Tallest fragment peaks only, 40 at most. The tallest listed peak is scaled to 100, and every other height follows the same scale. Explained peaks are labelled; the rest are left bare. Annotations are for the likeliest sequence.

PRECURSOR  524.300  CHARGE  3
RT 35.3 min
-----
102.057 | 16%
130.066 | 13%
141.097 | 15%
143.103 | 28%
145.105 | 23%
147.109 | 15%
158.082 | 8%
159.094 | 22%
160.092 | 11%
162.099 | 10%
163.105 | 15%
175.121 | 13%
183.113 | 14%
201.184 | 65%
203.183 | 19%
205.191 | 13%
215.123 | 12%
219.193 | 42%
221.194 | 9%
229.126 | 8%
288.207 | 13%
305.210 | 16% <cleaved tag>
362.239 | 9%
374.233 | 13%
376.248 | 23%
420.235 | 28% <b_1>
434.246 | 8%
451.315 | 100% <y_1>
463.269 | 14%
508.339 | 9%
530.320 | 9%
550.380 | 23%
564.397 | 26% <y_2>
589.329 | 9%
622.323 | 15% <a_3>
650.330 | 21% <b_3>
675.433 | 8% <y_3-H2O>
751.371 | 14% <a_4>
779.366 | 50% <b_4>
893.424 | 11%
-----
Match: [+304.2054]-DTEEVELK[+304.2054] 99%
Modifications: an iTRAQ 8-plex tag on the N-terminus and an iTRAQ 8-plex tag on K8; Chemical formula: C54[13C]14H115N15[15N]2O24; Calculated mass: 1569.8711 Da; Explained intensity: 35%; Cleavages seen: 5 of 7; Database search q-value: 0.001; From protein: Translocation protein SEC63 homolog (SEC63, Q9UGP8); Position in protein: 675-682; Species: Homo sapiens; Neutral mass: 1569.878 Da; Stretches of unproven order: T2-E3, V5-E6

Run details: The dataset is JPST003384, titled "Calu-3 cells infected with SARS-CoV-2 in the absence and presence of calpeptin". The sample originates from Homo sapiens. Experimental condition: strain: Calu-3; material: cells. Enzyme: trypsin. Measurements were performed with TripleTOF 5600 as the instrument.